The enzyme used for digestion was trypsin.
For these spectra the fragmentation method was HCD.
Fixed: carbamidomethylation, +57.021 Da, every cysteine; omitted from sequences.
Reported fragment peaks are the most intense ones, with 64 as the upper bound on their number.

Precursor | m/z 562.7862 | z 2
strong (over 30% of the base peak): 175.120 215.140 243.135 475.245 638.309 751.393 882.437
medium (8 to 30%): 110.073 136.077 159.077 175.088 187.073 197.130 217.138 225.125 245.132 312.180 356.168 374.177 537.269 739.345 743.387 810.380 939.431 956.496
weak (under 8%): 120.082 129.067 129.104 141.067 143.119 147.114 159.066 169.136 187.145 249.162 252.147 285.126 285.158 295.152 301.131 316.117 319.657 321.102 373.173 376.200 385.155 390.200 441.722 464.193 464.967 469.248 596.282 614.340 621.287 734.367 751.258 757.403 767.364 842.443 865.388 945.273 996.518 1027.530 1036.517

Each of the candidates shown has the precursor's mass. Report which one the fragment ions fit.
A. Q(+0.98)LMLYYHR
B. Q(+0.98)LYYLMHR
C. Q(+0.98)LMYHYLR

The answer is A.

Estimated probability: 0.99
Identified fragments: y1 175.120; y2 312.180; y3 475.245; y4 638.309; y4^2+ 319.657; y5 751.393; y5^2+ 376.200; y6 882.437; y6^2+ 441.722; b2 243.135; b3 374.177; y2-NH3 295.152; y4-NH3 621.287; y5-NH3 734.367; b2-H2O 225.125; b3-H2O 356.168; b4-H2O 469.248; a2 215.140; internal LM-CO 217.138; internal LM 245.132; internal YH 301.131; internal YYH 464.193; imm(H) 110.073; imm(Y) 136.077